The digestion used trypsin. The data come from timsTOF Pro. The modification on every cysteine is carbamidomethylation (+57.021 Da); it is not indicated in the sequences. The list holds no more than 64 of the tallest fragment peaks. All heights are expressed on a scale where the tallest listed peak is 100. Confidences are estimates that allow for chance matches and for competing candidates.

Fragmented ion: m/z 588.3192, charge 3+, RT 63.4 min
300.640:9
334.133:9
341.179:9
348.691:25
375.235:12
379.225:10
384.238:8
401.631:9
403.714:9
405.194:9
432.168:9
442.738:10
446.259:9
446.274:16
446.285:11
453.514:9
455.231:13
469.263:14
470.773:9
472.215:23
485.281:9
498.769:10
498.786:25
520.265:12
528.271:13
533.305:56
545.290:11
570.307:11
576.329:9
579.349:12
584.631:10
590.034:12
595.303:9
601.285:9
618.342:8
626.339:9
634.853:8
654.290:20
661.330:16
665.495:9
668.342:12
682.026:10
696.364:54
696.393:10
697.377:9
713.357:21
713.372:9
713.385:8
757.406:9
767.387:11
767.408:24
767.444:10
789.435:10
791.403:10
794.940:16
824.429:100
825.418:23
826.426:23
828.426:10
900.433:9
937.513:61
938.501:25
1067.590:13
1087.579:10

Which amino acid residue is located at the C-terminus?
It is arginine (R).

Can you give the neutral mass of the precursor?
Neutral mass = 3 × (m/z − 1.00728) = 1761.936 Da.

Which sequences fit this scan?
GQTGQQLLLGAYSALSR 99%

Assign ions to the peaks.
[(348.691, "y6^2"), (375.235, "y3"), (403.714, "y8-H2O^2"), (446.274, "y4"), (469.263, "y9^2"), (472.215, "b5"), (533.305, "y5"), (696.364, "y6"), (713.357, "b7"), (767.408, "y7"), (789.435, "y15^2"), (824.429, "y8"), (937.513, "y9"), (1067.590, "b11")]

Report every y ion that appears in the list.
y3, y4, y5, y6, y7, y8, y9 and y15.